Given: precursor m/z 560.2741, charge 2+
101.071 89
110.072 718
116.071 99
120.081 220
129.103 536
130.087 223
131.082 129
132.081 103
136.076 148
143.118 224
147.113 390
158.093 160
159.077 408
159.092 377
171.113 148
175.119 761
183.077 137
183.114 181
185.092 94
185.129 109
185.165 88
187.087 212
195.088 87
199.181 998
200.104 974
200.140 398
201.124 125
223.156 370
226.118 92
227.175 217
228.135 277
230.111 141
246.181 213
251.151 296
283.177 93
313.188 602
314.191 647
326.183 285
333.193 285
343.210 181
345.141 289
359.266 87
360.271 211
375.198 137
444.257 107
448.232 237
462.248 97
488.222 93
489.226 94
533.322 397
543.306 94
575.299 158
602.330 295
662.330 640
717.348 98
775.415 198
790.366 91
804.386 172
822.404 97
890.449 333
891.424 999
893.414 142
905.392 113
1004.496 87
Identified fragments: y1 +R 175.119 | y3 +EA 375.198 | y7 775.415 | y8 +D 890.449 | b2 +SA 159.077 | b3 +A 230.111 | b4 +D 345.141 | y1-NH3 158.093 | a2 131.082
ID: SAADKNSAEAR - fairly high
Chemical formula: C43H74N16O19
Mass error: +1.8 ppm
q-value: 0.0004
Protein match: Uncharacterized protein (NCU01336, Q1K7U0)
Position in protein: 159-169

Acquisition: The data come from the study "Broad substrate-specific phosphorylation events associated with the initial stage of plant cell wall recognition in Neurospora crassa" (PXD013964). Biological source: Neurospora crassa. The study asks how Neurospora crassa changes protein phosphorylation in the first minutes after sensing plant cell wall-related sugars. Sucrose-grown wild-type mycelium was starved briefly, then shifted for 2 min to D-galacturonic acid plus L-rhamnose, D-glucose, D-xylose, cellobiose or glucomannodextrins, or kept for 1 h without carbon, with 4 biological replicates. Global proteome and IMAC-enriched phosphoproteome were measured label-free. Recorded for this sample: strain: FGSC 2489; genotype: wild type; medium: Vogel's salts, pre-grown on 2% sucrose; treatment: cellobiose; dose: 0.5%; time: 2 minute. The protein sample was treated with trypsin for digestion. Data acquired on Q Exactive.